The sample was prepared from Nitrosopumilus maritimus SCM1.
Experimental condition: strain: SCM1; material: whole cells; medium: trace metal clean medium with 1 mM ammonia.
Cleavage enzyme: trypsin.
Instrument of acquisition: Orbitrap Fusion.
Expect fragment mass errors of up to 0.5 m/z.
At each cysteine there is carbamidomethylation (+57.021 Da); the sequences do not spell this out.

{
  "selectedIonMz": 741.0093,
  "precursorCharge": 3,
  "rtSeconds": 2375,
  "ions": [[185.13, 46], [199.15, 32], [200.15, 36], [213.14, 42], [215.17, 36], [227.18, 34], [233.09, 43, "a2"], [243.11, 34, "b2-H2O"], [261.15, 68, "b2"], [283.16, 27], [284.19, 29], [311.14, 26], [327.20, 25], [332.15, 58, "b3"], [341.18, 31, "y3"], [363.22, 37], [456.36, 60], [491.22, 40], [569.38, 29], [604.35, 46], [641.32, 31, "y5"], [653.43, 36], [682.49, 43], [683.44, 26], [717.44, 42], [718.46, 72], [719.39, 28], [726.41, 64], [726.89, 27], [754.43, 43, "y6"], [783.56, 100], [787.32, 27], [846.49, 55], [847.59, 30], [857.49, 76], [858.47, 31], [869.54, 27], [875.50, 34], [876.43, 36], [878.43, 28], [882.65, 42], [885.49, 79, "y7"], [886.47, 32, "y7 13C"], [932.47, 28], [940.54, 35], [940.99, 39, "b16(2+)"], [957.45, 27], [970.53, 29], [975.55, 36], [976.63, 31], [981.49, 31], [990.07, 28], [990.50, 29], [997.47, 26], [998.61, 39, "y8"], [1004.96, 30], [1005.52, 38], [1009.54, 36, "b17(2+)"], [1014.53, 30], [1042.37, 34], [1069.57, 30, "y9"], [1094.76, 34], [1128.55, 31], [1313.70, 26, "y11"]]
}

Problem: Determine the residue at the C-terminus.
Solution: K, lysine.

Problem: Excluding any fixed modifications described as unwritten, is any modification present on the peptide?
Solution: No modification to report.

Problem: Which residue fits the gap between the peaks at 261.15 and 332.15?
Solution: Here the gap is 71.00, a match for alanine (A) with its residue mass of 71.04.

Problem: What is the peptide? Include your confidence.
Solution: MEALENGYDEAIMLNWHGK, confident

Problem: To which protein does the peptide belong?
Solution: Branched-chain-amino-acid aminotransferase (ilvE, A9A1W7), residues 170 to 188.

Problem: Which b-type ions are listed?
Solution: b2, b3, b16 and b17.

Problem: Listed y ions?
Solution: y3, y5, y6, y7, y8, y9 and y11.

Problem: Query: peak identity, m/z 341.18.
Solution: m/z 341.18 corresponds to y3, i.e. the last 3 residues (HGK), charge 1+.